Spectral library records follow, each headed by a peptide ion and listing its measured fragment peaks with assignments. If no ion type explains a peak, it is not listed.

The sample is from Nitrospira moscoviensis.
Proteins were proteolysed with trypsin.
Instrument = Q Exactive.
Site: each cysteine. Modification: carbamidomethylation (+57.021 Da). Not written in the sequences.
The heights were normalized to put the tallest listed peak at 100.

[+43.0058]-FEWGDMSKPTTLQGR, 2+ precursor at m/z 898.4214
```text
- 772.427 / 100 <y7>
- 159.091 / 47 <immonium W>
- 1290.642 / 23 <y12>
- 191.081 / 22 <b1>
- 987.552 / 18 <y9>
- 163.086 / 17 <a1>
- 1118.588 / 17 <y10>
- 738.862 / 17 <y13++>
- 359.133 / 15 <int(WGD)>
- 320.122 / 13 <b2>
- 900.520 / 11 <y8>
- 175.118 / 11 <y1>
- 216.133 / 8 <int(SK)>
- 1476.715 / 8 <y13>
- 232.140 / 7 <y2>
- 360.197 / 6 <y3>
- 1233.616 / 6 <y11>
- 473.283 / 5 <y4>
- 488.176 / 5 <int(EWGD)>
- 755.406 / 5 <y7-NH3>
- 675.375 / 5 <y6>
- 645.828 / 4 <y12++>
- 298.118 / 4 <int(EW-H2O)>
- 574.331 / 4 <y5>
- 316.128 / 4 <int(EW)>
- 158.092 / 4 <y1-NH3>
- 288.133 / 4 <int(EW-CO)>
- 754.421 / 4 <y7-H2O>
- 889.906 / 4 <parent-NH3++>
- 559.803 / 3 <y10++>
- 506.203 / 3 <b3>
- 391.127 / 3 <int(GDMS)>
- 794.385 / 3 <y14-H2O++>
- 1273.614 / 3 <y12-NH3>
- 678.248 / 3 <b5>
- 803.393 / 3 <y14++>
- 198.123 / 3 <int(SK-H2O)>
```
Probability correct: 0.85

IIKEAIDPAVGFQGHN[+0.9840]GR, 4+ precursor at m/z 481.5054
```text
- 232.139 / 100 <y2>
- 541.244 / 78 <y5>
- 437.198 / 63 <y8++>
- 169.096 / 59 <int(PA)>
- 199.179 / 56 <a2>
- 347.166 / 52 <y3>
- 141.101 / 48 <int(PA-CO)>
- 873.394 / 45 <y8>
- 177.101 / 43 <int(GF-CO)>
- 669.304 / 29 <y6>
- 428.688 / 28 <y8-NH3++>
- 326.644 / 28 <y6-NH3++>
- 486.738 / 27 <y9++>
- 205.096 / 27 <int(GF)>
- 314.171 / 23 <int(EAI)>
- 484.225 / 23 <y4>
- 408.689 / 22 <y7++>
- 522.254 / 21 <y10++>
- 143.117 / 20 <int(AV-CO)>
- 175.118 / 19 <y1>
- 284.122 / 19 <int(DPA)>
- 783.459 / 17 <b7>
- 570.778 / 16 <y11++>
- 258.145 / 15 <int(KE)>
- 171.111 / 15 <int(AV)>
- 555.348 / 15 <b5>
- 242.616 / 12 <y4++>
```
Probability correct: 0.99